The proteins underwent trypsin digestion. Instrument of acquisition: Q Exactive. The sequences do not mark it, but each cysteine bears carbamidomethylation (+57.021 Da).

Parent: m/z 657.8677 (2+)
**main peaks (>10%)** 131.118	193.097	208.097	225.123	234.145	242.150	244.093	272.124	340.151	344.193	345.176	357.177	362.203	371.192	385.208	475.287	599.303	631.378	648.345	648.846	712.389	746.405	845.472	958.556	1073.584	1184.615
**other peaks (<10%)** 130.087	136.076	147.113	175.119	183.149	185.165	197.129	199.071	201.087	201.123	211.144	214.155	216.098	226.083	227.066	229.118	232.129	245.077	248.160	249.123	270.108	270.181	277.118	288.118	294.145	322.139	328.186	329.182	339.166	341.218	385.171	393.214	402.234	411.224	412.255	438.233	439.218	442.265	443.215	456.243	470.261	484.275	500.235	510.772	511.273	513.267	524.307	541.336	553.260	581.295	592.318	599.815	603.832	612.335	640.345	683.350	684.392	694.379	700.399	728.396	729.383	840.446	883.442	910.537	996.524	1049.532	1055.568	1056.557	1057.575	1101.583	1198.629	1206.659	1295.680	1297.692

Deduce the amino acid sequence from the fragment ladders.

With m/z 657.8677 and charge 2+, the precursor has a neutral mass of 1313.721 Da.

y fragments, read from the C-terminus, starting with one water and one proton (19.018):
y1 147.113: +128.095 = K
y2 234.145: +87.032 = S
y3 362.203: +128.058 = Q
y4 475.287: +113.084 = L/I
y ion 631.378: +156.091 = a gap (could be R, or G + V, in either order)
y ion 746.405: +115.027 = D
y ion 845.472: +99.067 = V
y ion 958.556: +113.084 = L/I
y ion 1073.584: +115.028 = D
Going from the last y ion to the whole peptide (MH+): 241.14 = a gap (could be L/I + Q, in either order)

b series, reading in from the N-terminus, initial value a proton (1.007):
b2 242.150: +241.143 = a gap (could be L/I + Q, in either order)
b3 357.177: +115.027 = D
b4 470.261: +113.084 = L/I
b ion 840.446: +370.185 = a gap, not read here

Together the steps give (241.143 Da)DLVD(156.091 Da)LQSK, with each open stretch written as its mass. L stands for leucine or isoleucine, which have the same mass.

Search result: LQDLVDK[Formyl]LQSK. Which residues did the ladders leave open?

241.143 Da is LQ, whose residues add up to 241.143.
156.091 Da is K[Formyl], whose residues add up to 156.090.
Calculated mass 1313.719 Da; observed 1313.721 Da.

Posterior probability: 0.90
Fragment annotation: y1-17 130.087, y1 147.113, int DL-28 201.123, a2 214.155, int QS 216.098, b2-17 225.123, int DL 229.118, y2 234.145, b2 242.150, int QD 244.093, int K[Formyl]L 270.181, int DK[Formyl] 272.124, int DLV 328.186, a3 329.182, b3-18 339.166, b3-17 340.151, y3-18 344.193, y3-17 345.176, b3 357.177, y3 362.203, int VDK[Formyl] 371.192, int DK[Formyl]L 385.208, a4 442.265, int DLVD 443.215, int QDLV 456.243, b4 470.261, y4 475.287, int LVDK[Formyl] 484.275, int DK[Formyl]LQ 513.267, y10-18^2+ 592.318, y5 631.378, y6-18 728.396, y6-17 729.383, y6 746.405, b7 840.446, y7 845.472, y8 958.556, y9-18 1055.568, y9-17 1056.557, y9 1073.584, y10-17 1184.615